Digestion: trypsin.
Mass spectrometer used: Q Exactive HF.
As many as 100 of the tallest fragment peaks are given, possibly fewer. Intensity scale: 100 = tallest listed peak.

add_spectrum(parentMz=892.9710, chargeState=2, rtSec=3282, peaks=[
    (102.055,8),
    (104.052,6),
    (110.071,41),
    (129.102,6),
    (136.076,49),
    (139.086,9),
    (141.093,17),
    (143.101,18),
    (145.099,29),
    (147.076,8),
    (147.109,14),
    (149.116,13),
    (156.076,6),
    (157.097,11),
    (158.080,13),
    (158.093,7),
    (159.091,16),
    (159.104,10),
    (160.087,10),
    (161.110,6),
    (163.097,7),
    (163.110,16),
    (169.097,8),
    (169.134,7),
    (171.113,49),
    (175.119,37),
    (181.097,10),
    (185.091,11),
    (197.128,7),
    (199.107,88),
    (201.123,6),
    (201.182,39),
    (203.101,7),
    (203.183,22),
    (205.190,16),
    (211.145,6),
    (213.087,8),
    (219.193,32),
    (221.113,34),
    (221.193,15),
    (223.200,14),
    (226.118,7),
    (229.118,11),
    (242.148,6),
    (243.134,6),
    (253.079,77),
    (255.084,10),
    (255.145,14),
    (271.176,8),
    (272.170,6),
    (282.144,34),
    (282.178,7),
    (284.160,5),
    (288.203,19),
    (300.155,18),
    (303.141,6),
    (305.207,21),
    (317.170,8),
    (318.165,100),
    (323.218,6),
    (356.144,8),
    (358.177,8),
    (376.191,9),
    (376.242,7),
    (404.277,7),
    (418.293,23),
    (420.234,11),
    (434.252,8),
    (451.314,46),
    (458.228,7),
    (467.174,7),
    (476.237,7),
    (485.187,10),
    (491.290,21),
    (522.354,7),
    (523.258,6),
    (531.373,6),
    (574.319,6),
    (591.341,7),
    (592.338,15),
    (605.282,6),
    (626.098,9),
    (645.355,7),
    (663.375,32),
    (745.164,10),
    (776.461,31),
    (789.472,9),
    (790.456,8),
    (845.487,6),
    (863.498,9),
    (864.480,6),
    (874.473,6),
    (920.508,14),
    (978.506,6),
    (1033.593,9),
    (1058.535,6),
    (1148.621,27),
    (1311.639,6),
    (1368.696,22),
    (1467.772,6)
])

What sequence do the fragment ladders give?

At charge 2+, a precursor m/z of 892.9710 gives a neutral mass of 1783.927 Da.

For the b series, read from the N-terminus and start from a proton (1.007):
b1 491.290: +490.283 = W with the terminal +304.21
b2 592.338: +101.048 = T
b3 663.375: +71.037 = A
b4 776.461: +113.086 = L/I
b5 863.498: +87.037 = S
b6 920.508: +57.010 = G
b7 1033.593: +113.085 = L/I
b8 1148.621: +115.028 = D
b10 1368.696: +220.075 = perhaps G + Y (order unknown)
b11 1467.772: +99.076 = V
Subtract the last b ion from the whole peptide (MH+, less water): 299.15 = perhaps L/I + W (order unknown)

That gives (itraq8)-WTALSGLD<220.075>V<299.15>; these steps do not settle the rest. L stands for leucine or isoleucine, which have the same mass.

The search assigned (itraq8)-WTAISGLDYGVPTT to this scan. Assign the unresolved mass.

220.075 Da is YG, whose residues add up to 220.085.
299.15 Da is PTT, whose residues add up to 299.148.
The whole peptide comes to 1783.930 Da, against 1783.927 measured.

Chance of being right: 0.99
Fragment matches: y1-H2O at 102.055, immonium Y at 136.076, immonium W at 159.091, y2-H2O at 203.101, y2 at 221.113, y3-H2O at 300.155, y3 at 318.165, b1 at 491.290, b2 at 592.338, b3 at 663.375, b4 at 776.461, b5-H2O at 845.487, b5 at 863.498, b6 at 920.508, b7 at 1033.593, b8 at 1148.621, b10 at 1368.696, b11 at 1467.772